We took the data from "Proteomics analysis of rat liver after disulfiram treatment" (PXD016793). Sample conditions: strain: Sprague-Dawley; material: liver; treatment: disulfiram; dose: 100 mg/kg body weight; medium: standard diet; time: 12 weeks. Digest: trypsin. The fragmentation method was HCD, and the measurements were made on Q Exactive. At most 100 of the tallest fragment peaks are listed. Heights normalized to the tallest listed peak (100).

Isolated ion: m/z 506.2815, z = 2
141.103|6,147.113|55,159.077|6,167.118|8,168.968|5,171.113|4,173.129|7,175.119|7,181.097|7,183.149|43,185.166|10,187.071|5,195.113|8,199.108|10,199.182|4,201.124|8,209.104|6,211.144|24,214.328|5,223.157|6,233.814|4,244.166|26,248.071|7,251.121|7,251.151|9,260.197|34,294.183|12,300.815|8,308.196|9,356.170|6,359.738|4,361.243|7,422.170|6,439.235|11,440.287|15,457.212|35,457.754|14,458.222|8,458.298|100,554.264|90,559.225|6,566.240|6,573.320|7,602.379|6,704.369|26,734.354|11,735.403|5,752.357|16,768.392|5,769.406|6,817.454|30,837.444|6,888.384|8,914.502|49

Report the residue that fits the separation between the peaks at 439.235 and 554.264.
Between the peaks lies a gap of 115.029, matching aspartate (D), for which the residue mass is 115.027.

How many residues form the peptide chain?
Residues: 9.

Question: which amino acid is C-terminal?
Lysine, i.e. K.

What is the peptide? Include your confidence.
PPLMDPTLK (0.99)

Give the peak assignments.
458.298 is y4, 554.264 is b5, 147.113 is y1, 914.502 is y8, 183.149 is int(PL-28), 457.212 is int(PLMD), 260.197 is y2, 817.454 is y7, 704.369 is y6, 211.144 is int(PL), 752.357 is b7, 440.287 is y4-18, 457.754 is y8^2, 439.235 is b4, 734.354 is b7-18, 199.108 is int(PT), 308.196 is b3, 195.113 is b2, 167.118 is a2, 361.243 is y3, 181.097 is int(PT-18), 573.320 is y5, 171.113 is int(PT-28)

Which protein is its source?
glutathione transferase (Gstt3, A0A8I6GKZ0), residues 278 to 286.